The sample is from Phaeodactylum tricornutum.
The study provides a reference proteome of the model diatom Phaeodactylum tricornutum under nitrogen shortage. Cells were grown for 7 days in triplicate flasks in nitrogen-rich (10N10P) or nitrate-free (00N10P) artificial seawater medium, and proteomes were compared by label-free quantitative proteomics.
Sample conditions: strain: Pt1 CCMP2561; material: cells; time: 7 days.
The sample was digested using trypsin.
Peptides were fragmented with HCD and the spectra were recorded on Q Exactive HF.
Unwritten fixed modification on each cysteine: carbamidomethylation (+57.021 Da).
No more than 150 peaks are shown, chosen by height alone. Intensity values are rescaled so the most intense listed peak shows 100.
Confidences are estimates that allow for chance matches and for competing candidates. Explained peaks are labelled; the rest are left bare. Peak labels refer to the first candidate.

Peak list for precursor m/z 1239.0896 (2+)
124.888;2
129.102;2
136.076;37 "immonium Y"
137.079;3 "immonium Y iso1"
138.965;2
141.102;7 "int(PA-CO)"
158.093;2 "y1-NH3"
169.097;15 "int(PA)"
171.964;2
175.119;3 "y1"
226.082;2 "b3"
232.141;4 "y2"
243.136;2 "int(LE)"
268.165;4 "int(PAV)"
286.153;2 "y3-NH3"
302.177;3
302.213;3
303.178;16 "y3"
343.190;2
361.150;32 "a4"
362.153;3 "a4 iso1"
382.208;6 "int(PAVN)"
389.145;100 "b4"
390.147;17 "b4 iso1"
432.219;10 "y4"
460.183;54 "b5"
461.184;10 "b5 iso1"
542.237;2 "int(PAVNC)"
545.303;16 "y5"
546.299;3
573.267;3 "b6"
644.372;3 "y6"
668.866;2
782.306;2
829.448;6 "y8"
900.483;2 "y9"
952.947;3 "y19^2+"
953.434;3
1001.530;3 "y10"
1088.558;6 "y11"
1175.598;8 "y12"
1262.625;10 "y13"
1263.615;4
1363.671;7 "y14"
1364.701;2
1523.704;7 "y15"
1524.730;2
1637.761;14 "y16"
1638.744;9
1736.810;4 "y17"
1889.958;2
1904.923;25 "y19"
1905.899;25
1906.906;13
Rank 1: AN(-nh3)GYAIPAVNCTSSSTANAVLEAGR
Est. probability: 0.70
Next best: none of these (0.30)
Observed mass: 2476.165 Da